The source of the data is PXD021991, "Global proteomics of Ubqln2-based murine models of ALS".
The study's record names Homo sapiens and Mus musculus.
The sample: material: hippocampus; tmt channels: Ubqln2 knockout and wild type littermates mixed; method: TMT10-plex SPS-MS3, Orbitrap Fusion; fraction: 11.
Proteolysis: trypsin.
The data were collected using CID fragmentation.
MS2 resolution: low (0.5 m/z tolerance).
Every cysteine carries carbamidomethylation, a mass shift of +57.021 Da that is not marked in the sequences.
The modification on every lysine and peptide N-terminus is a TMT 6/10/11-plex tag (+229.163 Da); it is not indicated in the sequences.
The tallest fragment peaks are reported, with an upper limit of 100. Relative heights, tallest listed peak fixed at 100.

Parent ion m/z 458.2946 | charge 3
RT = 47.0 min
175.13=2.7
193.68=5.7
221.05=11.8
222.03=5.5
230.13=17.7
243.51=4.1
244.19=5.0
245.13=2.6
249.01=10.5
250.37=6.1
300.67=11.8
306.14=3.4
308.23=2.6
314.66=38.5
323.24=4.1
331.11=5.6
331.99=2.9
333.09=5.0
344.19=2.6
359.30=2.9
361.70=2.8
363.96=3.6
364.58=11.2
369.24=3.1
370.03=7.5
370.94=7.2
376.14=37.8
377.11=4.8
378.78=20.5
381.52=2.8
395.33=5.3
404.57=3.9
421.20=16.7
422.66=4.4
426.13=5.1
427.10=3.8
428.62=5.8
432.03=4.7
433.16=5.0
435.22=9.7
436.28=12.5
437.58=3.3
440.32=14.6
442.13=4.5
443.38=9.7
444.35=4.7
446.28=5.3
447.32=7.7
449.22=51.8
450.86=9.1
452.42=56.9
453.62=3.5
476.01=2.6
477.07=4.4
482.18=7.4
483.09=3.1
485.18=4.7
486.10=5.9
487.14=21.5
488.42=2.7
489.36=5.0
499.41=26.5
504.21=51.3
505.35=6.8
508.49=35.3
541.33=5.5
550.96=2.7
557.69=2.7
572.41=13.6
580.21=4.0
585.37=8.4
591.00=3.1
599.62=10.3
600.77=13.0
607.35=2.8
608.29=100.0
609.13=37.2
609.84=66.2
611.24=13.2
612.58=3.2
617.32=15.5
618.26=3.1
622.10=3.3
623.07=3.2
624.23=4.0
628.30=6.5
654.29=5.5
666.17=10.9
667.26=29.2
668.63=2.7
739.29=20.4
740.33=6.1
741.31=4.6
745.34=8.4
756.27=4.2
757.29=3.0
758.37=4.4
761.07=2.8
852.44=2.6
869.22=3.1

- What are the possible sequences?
  RLEQIQK - good; alternatively RIEQLQK - speculative
The sequence fits with Ile and with Leu.

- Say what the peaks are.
  * 314.66 = b(3) 2+
* 376.14 = y(1)
* 377.11 = y(1) 13C
* 378.78 = b(4) 2+
* 435.22 = b(5) 2+
* 452.42 = prec-H2O 3+
* 487.14 = y(2)-NH3
* 499.41 = b(6) 2+ or b(2)
* 504.21 = y(2)
* 505.35 = y(2) 13C
* 611.24 = b(3)-NH3
* 617.32 = y(3)
* 618.26 = y(3) 13C
* 628.30 = b(3)
* 745.34 = y(4)
* 756.27 = b(4)

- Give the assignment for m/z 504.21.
  The ion y(2) gives the peak at m/z 504.21; it corresponds to the last 2 residues (QK), charge 1+.